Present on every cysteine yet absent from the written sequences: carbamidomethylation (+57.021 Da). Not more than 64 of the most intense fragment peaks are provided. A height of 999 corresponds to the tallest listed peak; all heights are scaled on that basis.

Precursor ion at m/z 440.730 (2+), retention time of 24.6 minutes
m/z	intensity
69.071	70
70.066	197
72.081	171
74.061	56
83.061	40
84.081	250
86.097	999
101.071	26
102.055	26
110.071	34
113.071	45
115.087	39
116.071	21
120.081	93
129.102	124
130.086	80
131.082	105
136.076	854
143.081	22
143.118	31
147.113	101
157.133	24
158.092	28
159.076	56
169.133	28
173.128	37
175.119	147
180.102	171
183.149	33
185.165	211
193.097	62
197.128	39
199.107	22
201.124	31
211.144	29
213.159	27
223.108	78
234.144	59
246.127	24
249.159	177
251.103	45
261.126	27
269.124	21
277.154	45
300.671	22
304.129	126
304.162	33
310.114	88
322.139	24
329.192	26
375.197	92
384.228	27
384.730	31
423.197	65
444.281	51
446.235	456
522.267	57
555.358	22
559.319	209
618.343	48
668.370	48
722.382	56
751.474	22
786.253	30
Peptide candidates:
- ASYIAAER (prob. 0.99)
Mods: none
Elemental formula: C38H61N11O13
Theoretical neutral mass: 879.4450 Da
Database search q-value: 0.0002
Source protein: Triokinase/FMN cyclase (TKFC, A0A671VJH6)
Location: 550-557
Precursor neutral mass: 879.445 Da
Explained peaks:
86.097	imm(L/I)
102.055	imm(E)
115.087	int AA-CO
131.082	a2
136.076	imm(Y)
143.081	int AA
158.092	y1-NH3
159.076	b2
175.119	y1
223.108	int SY-CO
249.159	int YI-CO
251.103	int SY
277.154	int YI
304.129	b3-H2O
304.162	y2
322.139	b3
375.197	y3
446.235	y4
559.319	y5
722.382	y6

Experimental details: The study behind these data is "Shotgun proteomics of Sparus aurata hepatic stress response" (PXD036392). Organism of origin: Sparus aurata. Conditions of this sample: material: liver; trial: net handling; time: 45 days. Protein digestion was performed with trypsin. Acquisition instrument: Q Exactive.